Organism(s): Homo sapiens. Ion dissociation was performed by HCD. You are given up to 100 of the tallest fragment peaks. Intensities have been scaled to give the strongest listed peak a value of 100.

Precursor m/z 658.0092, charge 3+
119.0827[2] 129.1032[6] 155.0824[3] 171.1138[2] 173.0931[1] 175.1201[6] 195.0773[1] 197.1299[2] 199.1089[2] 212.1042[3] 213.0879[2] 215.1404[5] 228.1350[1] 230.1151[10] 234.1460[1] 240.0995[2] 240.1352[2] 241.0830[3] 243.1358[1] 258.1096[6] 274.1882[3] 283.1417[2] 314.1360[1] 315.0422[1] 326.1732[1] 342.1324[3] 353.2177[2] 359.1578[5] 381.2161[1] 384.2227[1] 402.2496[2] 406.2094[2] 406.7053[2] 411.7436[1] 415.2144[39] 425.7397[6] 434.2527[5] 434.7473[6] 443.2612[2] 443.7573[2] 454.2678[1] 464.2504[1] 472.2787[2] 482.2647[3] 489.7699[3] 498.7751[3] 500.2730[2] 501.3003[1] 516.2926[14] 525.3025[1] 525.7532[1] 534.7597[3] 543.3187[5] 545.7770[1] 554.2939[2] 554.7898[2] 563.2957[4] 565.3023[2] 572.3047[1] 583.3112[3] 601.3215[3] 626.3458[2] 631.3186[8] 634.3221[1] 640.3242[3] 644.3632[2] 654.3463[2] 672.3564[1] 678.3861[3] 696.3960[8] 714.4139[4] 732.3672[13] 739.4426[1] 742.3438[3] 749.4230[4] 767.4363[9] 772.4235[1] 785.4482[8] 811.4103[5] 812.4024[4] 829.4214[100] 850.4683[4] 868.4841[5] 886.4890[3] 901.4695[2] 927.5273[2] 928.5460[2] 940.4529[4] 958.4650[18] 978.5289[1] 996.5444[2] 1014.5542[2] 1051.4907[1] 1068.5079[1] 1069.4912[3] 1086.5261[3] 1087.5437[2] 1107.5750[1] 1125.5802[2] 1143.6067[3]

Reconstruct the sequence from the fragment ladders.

Since the precursor at m/z 658.0092 has charge 3+, its neutral mass is 1971.006 Da.

With water plus a proton (19.018) as the starting point, the y ladder from the C-terminus reads:
y1 175.1201: +156.1023 = R
y2 274.1882: +99.0681 = V
y3 402.2496: +128.0614 = Q
y4 516.2926: +114.0430 = N
y5 631.3186: +115.0260 = D
y6 732.3672: +101.0486 = T
y7 829.4214: +97.0542 = P
y8 958.4650: +129.0436 = E
y9 1086.5261: +128.0611 = Q
Interval from the last y ion to the full peptide (MH+): 885.49 = a gap that this step does not resolve

Take a proton (1.007) as the start and read the b series from the N-terminus:
b2 243.1358: +242.1285 = maybe E + L/I, or K + N; order not shown
b4 500.2730: +257.1372 = maybe E + K, or R + T; order not shown
b5 601.3215: +101.0485 = T
b6 714.4139: +113.0924 = L/I
b7 785.4482: +71.0343 = A
b8 886.4890: +101.0408 = T
b9 1014.5542: +128.0652 = Q
b10 1143.6067: +129.0525 = E

Partial sequence: <242.1285><257.1372>TLATQEPTDNQVR. Each L may be isoleucine.

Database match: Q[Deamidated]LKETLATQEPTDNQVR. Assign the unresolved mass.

Q[Deamidated]L weighs 242.127, for the gap of 242.1285.
KE weighs 257.138, for the gap of 257.1372.
Its calculated mass is 1970.991 Da, and the precursor gives 1971.006.

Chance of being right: 0.99
Labelled peaks: [(155.0824, "int AT-H2O"), (171.1138, "int PT-CO"), (173.0931, "int AT"), (175.1201, "y1"), (199.1089, "int PT"), (212.1042, "int TQ-H2O"), (215.1404, "a2"), (228.1350, "int QV"), (230.1151, "int TQ"), (240.0995, "int QE-H2O"), (243.1358, "b2"), (258.1096, "int QE"), (274.1882, "y2"), (314.1360, "int PTD"), (353.2177, "b3-H2O"), (359.1578, "int TQE"), (384.2227, "b7-H2O²⁺"), (402.2496, "y3"), (406.2094, "y7-H2O²⁺"), (406.7053, "y7-NH3²⁺"), (415.2144, "y7²⁺"), (434.7473, "b8-H2O²⁺"), (443.7573, "b8²⁺"), (472.2787, "a4"), (482.2647, "b4-H2O"), (498.7751, "b9-H2O²⁺"), (500.2730, "b4"), (516.2926, "y4"), (534.7597, "y9-H2O²⁺"), (563.2957, "b10-H2O²⁺"), (572.3047, "b10²⁺"), (583.3112, "b5-H2O"), (601.3215, "b5"), (631.3186, "y5"), (696.3960, "b6-H2O"), (714.4139, "b6"), (732.3672, "y6"), (767.4363, "b7-H2O"), (785.4482, "b7"), (811.4103, "y7-H2O"), (812.4024, "y7-NH3"), (829.4214, "y7"), (868.4841, "b8-H2O"), (886.4890, "b8"), (940.4529, "y8-H2O"), (958.4650, "y8"), (996.5444, "b9-H2O"), (1014.5542, "b9"), (1068.5079, "y9-H2O"), (1069.4912, "y9-NH3"), (1086.5261, "y9"), (1125.5802, "b10-H2O"), (1143.6067, "b10")]